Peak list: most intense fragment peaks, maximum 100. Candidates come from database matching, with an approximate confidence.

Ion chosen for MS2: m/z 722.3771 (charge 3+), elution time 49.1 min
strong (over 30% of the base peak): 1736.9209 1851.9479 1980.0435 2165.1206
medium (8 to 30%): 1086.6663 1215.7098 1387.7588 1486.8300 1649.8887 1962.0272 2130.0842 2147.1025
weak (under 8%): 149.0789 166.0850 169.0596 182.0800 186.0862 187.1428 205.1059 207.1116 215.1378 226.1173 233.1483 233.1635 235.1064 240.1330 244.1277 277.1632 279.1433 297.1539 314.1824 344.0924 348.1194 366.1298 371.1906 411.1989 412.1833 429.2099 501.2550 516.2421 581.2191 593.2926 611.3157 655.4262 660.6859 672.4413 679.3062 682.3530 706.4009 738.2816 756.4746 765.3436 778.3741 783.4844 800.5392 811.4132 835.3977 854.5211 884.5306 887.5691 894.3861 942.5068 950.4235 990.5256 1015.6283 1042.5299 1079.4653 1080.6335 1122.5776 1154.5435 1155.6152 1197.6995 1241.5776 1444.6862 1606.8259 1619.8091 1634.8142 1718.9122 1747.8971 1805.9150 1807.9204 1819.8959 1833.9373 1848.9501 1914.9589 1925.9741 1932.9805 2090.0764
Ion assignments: 2165.1206 p, 1980.0435 y18, 1851.9479 y17, 1736.9209 y16, 1387.7588 y13, 1486.8300 y14, 1215.7098 y11, 1962.0272 y18-H2O, 1649.8887 y15, 1086.6663 y10, 887.5691 y8, 1833.9373 y17-H2O, 2090.0764 y19-H2O, 186.0862 b2, 1015.6283 y9, 1932.9805 b18, 429.2099 b4, 233.1483 y2, 169.0596 b2-NH3, 950.4235 b9, 679.3062 b6, 778.3741 b7, 1819.8959 b17, 1718.9122 y16-H2O, 672.4413 y6, 1079.4653 b10, 348.1194 internal DSY-H2O, 215.1378 y2-H2O, 297.1539 b3-NH3, 1197.6995 y11-H2O, 366.1298 internal DSY, 244.1277 internal KD, 516.2421 b5, 800.5392 y7, 835.3977 b8, 412.1833 b4-NH3, 314.1824 b3, 1914.9589 b18-H2O, 660.6859 y18³⁺, 411.1989 b4-H2O, 990.5256 y18²⁺
Proposed sequence: GQKDSYVGDEAQSKRGILTL - 0.99
PTMs: none; Formula: C92H153N27O33; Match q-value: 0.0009; Neutral mass: 2164.109 Da

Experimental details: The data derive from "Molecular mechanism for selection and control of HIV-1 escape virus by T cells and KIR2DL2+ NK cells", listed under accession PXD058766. Species listed for the study: Homo sapiens and Human immunodeficiency virus 1. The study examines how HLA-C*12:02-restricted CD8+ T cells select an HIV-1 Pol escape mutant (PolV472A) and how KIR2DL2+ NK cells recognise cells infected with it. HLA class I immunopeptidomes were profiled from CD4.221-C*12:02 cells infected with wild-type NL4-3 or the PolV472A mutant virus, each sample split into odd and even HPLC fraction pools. No enzymatic digestion preceded the measurement of these peptides. Run on Q Exactive HF.